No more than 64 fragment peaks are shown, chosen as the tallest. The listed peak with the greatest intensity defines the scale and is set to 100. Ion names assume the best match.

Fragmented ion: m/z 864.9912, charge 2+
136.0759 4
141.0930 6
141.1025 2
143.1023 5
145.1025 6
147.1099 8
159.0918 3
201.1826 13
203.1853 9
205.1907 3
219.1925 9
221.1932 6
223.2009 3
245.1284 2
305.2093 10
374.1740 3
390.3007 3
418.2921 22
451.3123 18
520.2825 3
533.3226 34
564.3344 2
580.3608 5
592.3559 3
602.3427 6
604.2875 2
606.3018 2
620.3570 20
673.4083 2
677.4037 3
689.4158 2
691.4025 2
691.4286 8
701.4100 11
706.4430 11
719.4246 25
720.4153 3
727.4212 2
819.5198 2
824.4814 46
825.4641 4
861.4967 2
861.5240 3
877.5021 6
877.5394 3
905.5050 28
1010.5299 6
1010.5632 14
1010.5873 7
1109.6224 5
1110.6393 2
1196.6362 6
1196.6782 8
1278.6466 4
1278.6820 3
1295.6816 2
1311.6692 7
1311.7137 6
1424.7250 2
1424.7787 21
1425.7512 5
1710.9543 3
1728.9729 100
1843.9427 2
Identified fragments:
  451.3123 y1
  580.3608 y2
  727.4212 y3
  824.4814 y4
  1010.5632 y5
  1109.6224 y6
  1196.6782 y7
  1311.6692 y8
  418.2921 b1
  533.3226 b2
  620.3570 b3
  719.4246 b4
  905.5050 b5
  1278.6820 b8
  602.3427 b3-H2O
  701.4100 b4-H2O
  390.3007 a1
  592.3559 a3
  691.4286 a4
  877.5021 a5
  1728.9729 precursor
  245.1284 internal-PF
  374.1740 internal-PFE
  159.0918 W immonium
Top hit: [+304.2054]-IDSVWPFEK[+304.2054]
Est. probability: 0.99
Modified residues: an iTRAQ 8-plex tag on the N-terminus and an iTRAQ 8-plex tag on K9
Chemical formula: C68[13C]14H125N17[15N]2O21
Matched intensity: 66%
Bond coverage: 8 of 8
Organism: Mus musculus
Neutral mass: 1727.968 Da
Residues whose order the peaks leave open: none

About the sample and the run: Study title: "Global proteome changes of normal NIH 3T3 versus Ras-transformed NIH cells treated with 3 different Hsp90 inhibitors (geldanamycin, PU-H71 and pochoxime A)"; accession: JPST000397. Species of origin: Mus musculus. The sample: material: cultured fibroblast cells; time: 24 h treatment; medium: DMEM with 10% fetal bovine serum; mixed in run: normal NIH-3T3 and Ras-transformed NIH-3T3 cells treated with vehicle (DMSO), geldanamycin, PU-H71 or pochoxime A. The protease here was trypsin. The spectra were recorded on TripleTOF 5600.